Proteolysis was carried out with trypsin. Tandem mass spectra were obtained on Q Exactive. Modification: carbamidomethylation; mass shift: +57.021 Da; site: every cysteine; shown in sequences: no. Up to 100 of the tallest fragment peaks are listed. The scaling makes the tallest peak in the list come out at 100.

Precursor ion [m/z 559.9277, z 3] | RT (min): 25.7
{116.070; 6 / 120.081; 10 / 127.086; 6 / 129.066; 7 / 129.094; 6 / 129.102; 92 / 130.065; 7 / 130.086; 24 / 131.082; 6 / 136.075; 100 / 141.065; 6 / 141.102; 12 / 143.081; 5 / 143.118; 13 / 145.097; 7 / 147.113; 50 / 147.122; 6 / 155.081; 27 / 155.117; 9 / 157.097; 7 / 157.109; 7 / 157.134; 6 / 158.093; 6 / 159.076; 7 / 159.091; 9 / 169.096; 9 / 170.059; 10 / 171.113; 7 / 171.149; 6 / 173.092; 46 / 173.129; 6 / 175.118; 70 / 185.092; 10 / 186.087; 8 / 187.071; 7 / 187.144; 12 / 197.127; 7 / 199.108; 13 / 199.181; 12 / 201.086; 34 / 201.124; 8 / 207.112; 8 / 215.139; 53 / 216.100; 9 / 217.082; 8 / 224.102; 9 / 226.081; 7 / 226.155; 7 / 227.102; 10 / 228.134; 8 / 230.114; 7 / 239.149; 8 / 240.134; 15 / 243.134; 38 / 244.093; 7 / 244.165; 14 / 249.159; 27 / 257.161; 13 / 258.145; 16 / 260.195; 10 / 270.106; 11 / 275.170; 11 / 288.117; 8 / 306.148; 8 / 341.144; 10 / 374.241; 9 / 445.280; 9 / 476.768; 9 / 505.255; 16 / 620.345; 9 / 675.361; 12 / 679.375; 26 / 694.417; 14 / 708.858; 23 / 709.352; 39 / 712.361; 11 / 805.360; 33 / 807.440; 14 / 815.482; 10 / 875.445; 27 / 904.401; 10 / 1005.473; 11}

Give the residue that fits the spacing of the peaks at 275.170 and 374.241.
A residue mass of 99.068, that of valine (V), matches the observed gap of 99.071.

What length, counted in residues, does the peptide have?
16 residues in total.

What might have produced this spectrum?
AESPENDQGAAYAVQK (confidence 99%)

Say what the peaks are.
136.075 Imm-Y, 129.102 y1-H2O, 147.113 y1, 173.092 a2, 201.086 b2, 679.375 y6, 130.086 y1-NH3, 258.145 y2-NH3, 807.440 y8, 257.161 y2-H2O, 275.170 y2, 270.106 b3-H2O, 341.144 internal PEN, 374.241 y3, 445.280 y4, 288.117 b3